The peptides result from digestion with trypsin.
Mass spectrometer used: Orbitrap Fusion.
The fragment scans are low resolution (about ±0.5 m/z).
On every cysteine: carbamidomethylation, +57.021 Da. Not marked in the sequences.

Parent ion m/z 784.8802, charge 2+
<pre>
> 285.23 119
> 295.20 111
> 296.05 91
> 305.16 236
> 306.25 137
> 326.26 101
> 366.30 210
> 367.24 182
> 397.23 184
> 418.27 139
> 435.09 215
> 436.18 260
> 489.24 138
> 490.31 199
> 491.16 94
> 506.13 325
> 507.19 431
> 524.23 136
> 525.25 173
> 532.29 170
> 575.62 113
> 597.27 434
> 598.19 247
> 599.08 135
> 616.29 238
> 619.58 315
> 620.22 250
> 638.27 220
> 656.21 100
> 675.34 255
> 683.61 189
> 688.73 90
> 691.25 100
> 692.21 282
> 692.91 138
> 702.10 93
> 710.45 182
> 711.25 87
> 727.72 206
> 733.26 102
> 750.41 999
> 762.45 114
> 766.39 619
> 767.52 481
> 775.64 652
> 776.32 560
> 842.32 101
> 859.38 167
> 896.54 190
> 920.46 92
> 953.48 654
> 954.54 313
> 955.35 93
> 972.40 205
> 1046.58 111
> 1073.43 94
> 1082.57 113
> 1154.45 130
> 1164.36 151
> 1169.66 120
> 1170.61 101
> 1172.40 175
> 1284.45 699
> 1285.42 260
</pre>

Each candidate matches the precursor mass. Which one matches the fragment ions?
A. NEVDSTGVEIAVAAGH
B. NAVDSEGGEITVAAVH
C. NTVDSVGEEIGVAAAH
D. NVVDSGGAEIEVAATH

Candidate B. Number of matched b and y ions: 5 for A, 17 for B, 7 for C and 3 for D.

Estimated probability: 0.99
Peak annotations: 1284.45 [y13], 953.48 [y10], 775.64 [parent-H2O++], 597.27 [y6], 954.54 [y10 iso1], 1285.42 [y13 iso1], 616.29 [b6], 972.40 [b10], 896.54 [y9], 397.23 [y4], 710.45 [y7], 1172.40 [b12], 859.38 [b9], 1154.45 [b12-H2O], 1169.66 [y12], 285.23 [b3], 1082.57 [y11], 842.32 [b9-NH3], 1170.61 [y12 iso1], 326.26 [y3], 656.21 [b7-NH3], 1073.43 [b11], 711.25 [y7 iso1]